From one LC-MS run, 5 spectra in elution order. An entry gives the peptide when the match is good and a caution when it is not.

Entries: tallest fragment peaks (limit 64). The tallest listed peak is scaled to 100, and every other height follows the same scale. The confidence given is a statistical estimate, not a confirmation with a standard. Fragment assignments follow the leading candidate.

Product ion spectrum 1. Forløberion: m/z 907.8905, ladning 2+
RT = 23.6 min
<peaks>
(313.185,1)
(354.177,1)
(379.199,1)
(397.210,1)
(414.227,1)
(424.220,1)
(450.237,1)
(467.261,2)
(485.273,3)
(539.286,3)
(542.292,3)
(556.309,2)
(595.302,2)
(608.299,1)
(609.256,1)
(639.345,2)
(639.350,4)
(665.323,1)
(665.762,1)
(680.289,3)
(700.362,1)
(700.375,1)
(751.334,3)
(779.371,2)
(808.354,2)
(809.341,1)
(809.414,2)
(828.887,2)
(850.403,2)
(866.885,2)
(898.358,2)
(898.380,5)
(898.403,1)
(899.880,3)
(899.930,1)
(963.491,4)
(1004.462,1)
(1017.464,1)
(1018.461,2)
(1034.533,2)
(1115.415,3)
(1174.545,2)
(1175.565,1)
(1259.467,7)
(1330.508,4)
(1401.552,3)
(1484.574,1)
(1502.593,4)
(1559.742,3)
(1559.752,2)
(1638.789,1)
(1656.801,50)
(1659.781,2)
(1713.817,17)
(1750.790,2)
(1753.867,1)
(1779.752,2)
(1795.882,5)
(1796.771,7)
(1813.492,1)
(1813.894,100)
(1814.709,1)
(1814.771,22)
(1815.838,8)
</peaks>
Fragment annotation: 609.256 y5, 680.289 y6, 751.334 y7, 898.358 y8, 1115.415 y10, 1259.467 y12, 1330.508 y13, 665.762 y13^2+, 1401.552 y14, 1502.593 y15, 808.354 y16^2+, 313.185 b3, 414.227 b4, 485.273 b5, 556.309 b6, 700.362 b8, 1484.574 y15-H2O, 397.210 b4-NH3, 467.261 b5-H2O, 539.286 b6-NH3, 1814.771 precursor
Peptide call: QAITAAGSGC[Carbamidomethyl]M[Oxidation]AAM[Oxidation]DAEK (0.90)
Bond coverage: 10 of 17 | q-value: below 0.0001 | Measured neutral mass: 1813.766 Da | Stretches of unproven order: Q1-A2, G7-S8, G9-C10, M14-K18

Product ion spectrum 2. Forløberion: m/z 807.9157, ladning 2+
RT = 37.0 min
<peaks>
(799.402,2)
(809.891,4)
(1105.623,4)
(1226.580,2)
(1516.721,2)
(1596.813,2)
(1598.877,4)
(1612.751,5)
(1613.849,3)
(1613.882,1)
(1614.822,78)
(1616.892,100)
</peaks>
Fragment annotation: 1226.580 b12, 799.402 precursor-NH3^2+, 1614.822 precursor
Peptide call: LGGMARPDLADELEK (0.60) / other (0.40)
Measured neutral mass: 1613.817 Da

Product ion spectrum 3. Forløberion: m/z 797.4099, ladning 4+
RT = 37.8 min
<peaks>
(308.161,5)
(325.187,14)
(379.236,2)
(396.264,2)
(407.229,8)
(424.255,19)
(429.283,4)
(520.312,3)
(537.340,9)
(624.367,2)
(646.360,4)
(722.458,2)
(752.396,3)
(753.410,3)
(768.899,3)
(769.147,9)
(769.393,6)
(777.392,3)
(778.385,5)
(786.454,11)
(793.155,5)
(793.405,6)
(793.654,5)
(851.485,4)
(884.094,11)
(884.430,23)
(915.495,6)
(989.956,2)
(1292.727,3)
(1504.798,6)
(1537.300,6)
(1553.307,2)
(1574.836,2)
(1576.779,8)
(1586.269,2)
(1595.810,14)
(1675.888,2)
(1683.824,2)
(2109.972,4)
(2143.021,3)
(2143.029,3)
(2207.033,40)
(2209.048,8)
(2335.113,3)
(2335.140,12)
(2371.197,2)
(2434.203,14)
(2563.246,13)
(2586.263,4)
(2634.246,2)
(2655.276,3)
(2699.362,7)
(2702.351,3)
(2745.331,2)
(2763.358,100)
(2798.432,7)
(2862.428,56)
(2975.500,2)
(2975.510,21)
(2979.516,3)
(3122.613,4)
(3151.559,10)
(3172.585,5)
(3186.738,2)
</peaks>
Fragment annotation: 429.283 y4, 786.454 y7, 915.495 y8, 646.360 y11^2+, 752.396 y13^2+, 1574.836 y14, 1675.888 y15, 2109.972 y19, 2207.033 y20, 2335.113 y21, 2434.203 y22, 2563.246 y23, 884.094 y24^3+, 2763.358 y25, 2862.428 y26, 2975.500 y27, 768.899 y28^4+, 325.187 b3, 424.255 b4, 537.340 b5, 624.367 b6, 753.410 b7, 1683.824 b16, 722.458 y7-CH4SO, 2143.029 y20-CH4SO, 2586.263 y24-CH4SO, 2699.362 y25-CH4SO, 2745.331 y25-H2O, 2798.432 y26-CH4SO, 308.161 b3-NH3, 407.229 b4-NH3, 520.312 b5-NH3, 396.264 a4, 793.155 precursor-NH3^4+, 769.147 y28^4+ M+1, 769.393 y28^4+ M+2, 793.405 precursor-NH3^4+ M+1, 793.654 precursor-NH3^4+ M+2, 884.430 y24^3+ M+1
Peptide call: NPLVISEVKPGC[Carbamidomethyl]GC[Carbamidomethyl]TAPDFTKEPIM[Oxidation]PGKK (0.99)
Bond coverage: 17 of 28 | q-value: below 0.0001 | Measured neutral mass: 3185.610 Da | Stretches of unproven order: G11-C14, P17-D18, F19-K21, P23-M25, P26-K29

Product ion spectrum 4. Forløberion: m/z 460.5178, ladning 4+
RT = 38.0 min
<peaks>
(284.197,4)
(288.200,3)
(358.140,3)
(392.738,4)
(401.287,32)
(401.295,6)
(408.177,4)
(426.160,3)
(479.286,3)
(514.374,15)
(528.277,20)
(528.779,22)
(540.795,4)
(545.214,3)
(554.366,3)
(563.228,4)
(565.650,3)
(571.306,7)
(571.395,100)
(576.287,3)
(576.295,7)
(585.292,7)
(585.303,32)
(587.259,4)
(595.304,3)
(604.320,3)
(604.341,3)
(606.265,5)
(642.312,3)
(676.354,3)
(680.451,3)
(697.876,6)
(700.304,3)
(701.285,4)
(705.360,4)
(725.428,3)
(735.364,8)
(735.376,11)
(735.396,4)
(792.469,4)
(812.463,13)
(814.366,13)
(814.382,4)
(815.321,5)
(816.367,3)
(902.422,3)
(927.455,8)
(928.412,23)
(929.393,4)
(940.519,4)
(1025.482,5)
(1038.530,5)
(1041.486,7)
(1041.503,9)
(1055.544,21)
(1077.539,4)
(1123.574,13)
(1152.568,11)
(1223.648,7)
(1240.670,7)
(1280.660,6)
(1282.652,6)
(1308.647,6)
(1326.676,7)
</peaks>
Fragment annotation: 288.200 y2, 401.287 y3, 514.374 y4, 571.395 y5, 812.463 b7, 940.519 b9, 1055.544 b10, 528.277 b10^2+, 585.303 b11^2+, 554.366 y5-NH3, 1038.530 b10-NH3, 1152.568 b11-NH3, 576.295 b11-H2O^2+, 1308.647 b13-NH3, 284.197 internal GLL, 528.779 b10^2+ M+1
Peptide call: KILDRGEAGDNVGLLLR (0.99)
Bond coverage: 8 of 16 | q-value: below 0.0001 | Measured neutral mass: 1838.042 Da | Stretches of unproven order: K1-E7, A8-G9, L16-R17

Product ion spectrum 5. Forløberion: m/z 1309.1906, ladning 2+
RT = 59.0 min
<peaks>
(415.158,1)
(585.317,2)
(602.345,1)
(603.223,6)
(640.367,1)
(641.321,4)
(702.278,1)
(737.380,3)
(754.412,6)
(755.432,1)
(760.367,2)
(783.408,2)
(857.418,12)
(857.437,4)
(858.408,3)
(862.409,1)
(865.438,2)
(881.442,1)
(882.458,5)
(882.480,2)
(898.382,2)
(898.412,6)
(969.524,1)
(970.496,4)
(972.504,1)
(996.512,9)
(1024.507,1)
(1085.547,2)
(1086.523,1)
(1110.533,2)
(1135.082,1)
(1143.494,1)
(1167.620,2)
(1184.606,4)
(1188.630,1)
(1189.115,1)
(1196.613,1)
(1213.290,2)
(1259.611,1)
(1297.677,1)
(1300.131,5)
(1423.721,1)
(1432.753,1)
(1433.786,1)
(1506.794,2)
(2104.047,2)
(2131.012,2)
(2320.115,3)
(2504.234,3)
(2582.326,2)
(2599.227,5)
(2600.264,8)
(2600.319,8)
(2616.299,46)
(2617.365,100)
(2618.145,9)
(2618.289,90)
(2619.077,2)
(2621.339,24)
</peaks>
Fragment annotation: 760.367 y6, 857.418 y7, 970.496 y8, 1085.547 y9, 1184.606 y10, 1297.677 y11, 641.321 b6, 754.412 b7, 882.458 b8, 996.512 b9, 1433.786 b13, 1506.794 y13-H2O, 737.380 b7-NH3, 865.438 b8-NH3, 2617.365 precursor
Peptide call: NLNDALIQNPNLLVDIPC[Carbamidomethyl]NELPK (0.90)
Bond coverage: 10 of 22 | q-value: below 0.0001 | Measured neutral mass: 2616.367 Da | Stretches of unproven order: N1-L6, P10-L12, C18-K23

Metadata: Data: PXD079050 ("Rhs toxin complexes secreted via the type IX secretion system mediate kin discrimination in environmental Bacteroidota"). organism=Chryseobacterium nematophagum. Recorded for this sample: material: culture supernatant (secreted proteins); time: overnight culture; extract: TCA precipitation. enzyme=trypsin. Instrument used: timsTOF HT.